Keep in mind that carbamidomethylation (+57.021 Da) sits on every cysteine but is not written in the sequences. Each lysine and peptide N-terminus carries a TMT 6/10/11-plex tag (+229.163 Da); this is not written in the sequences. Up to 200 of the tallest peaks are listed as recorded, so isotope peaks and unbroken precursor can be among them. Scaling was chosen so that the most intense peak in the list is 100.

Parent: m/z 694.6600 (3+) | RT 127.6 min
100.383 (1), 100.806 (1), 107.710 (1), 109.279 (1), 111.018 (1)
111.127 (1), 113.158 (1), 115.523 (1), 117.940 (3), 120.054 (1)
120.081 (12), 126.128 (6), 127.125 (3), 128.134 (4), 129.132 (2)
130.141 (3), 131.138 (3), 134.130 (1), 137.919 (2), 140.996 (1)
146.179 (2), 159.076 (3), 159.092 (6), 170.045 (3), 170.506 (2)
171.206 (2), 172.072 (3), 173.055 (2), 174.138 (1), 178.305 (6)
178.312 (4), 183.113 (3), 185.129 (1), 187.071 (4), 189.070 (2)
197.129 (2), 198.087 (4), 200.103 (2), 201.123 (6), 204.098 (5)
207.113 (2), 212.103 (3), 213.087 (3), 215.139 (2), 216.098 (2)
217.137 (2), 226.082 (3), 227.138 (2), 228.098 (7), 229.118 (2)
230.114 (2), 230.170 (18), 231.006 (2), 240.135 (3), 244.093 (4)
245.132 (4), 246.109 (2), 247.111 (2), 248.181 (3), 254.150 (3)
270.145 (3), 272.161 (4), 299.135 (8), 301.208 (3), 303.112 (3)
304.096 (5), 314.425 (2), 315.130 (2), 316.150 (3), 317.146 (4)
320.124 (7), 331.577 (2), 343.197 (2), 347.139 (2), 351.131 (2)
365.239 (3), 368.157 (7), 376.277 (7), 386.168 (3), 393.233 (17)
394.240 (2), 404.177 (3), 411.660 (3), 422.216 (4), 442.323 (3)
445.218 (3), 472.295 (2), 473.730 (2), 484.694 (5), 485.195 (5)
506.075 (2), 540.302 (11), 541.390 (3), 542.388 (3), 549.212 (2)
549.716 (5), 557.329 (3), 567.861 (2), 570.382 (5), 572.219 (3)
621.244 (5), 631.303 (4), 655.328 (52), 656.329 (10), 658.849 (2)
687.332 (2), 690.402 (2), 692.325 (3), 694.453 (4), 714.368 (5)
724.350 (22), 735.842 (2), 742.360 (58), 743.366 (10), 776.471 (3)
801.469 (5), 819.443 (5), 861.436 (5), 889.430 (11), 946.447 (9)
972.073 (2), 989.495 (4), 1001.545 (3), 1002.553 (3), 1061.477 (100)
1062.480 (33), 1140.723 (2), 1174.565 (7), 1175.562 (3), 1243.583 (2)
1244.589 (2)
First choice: YFDSFGDLSSASAIMGNA
Confidence: firm, 99%
Modified residues: only the fixed ones | Molecular formula: C89[13C]4H137N20[15N]O31S | Intensity explained: 68% | Backbone bonds with an ion: 9 of 17 | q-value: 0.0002 | Observed mass: 2080.958 Da | Specificity: one end was not made by the enzyme | Order not fixed by the main ion series: S9-G16, N17-A18
Peak identities:
y2 204.098
b1 393.233
b2 540.302
b3 655.328
b4 742.360
b5 889.430
b6 946.447
b7 1061.477
b8 1174.565
y2-NH3 187.071
y3-NH3 244.093
b4-H2O 724.350
b9-H2O 1243.583
a1 365.239
a4 714.368
a5 861.436
internal-SA 159.076
internal-GN 172.072
internal-GD 173.055
internal-LS-H2O 183.113
internal-AI 185.129
internal-MG 189.070
internal-LS 201.123
internal-ASA-H2O 212.103
internal-IM-CO 217.137
internal-SSA-H2O 228.098
internal-DL 229.118
internal-ASA 230.114
internal-IM 245.132
internal-SSA 246.109
internal-SAI-H2O 254.150
internal-SAI 272.161
internal-MGN 303.112
internal-DLS 316.150
internal-SASA 317.146
internal-FGD 320.124
internal-ASAI 343.197
F immonium 120.081
cleaved tag 230.170
reporter 126.128
reporter 127.125
reporter 128.134
reporter 129.132
reporter 130.141
reporter 131.138
b1 isotope 394.240
b3 isotope 656.329
b4 isotope 743.366
b7 isotope 1062.480
b8 isotope 1175.562
b9-H2O isotope 1244.589

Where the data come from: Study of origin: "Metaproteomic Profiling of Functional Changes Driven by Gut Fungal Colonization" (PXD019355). The biological source of the sample is Mus musculus. Experimental condition: material: jejunal tissue. The protease here was trypsin. Note that the data were acquired on Orbitrap Fusion Lumos with HCD fragmentation.